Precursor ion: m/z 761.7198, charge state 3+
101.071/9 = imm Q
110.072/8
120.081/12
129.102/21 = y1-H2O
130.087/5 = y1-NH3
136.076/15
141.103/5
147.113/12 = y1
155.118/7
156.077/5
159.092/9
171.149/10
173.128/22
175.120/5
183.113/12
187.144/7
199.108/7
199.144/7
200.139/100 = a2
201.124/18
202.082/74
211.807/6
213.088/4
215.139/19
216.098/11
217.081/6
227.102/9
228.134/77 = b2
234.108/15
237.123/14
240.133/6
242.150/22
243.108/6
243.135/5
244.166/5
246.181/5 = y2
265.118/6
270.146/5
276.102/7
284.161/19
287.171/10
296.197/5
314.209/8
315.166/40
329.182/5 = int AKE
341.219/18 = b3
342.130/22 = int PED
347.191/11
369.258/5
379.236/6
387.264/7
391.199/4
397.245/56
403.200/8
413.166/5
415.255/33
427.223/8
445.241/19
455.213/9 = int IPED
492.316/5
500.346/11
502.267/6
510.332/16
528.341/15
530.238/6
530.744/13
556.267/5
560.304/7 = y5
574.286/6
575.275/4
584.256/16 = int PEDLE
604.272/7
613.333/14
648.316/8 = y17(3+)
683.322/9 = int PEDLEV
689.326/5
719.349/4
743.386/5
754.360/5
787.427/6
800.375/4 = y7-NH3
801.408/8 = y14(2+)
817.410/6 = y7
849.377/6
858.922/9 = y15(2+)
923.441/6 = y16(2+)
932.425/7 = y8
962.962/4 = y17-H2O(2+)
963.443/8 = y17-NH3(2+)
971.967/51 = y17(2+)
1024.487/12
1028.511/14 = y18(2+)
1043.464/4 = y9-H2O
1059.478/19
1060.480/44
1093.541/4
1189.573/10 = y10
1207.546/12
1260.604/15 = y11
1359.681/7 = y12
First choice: NIIPEDLEVAKEDQEGEQVK
Probability correct: 99%
PTMs: none; Mass error: +4.3 ppm; Matched intensity: 36%; Bonds covered: 13 of 19; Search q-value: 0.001; Source protein: Uncharacterized protein YFR016C (YFR016C, P43597); Residues: 589-608; Neutral mass: 2282.138 Da

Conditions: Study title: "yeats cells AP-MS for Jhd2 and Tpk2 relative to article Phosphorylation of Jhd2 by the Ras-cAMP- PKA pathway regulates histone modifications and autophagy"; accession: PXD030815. Sample: Saccharomyces cerevisiae. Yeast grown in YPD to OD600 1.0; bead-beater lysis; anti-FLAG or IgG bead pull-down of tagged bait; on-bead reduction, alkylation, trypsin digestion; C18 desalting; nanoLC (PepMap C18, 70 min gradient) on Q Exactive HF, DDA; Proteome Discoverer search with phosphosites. Protein cleavage by trypsin. Instrument: Q Exactive HF; fragmentation: HCD.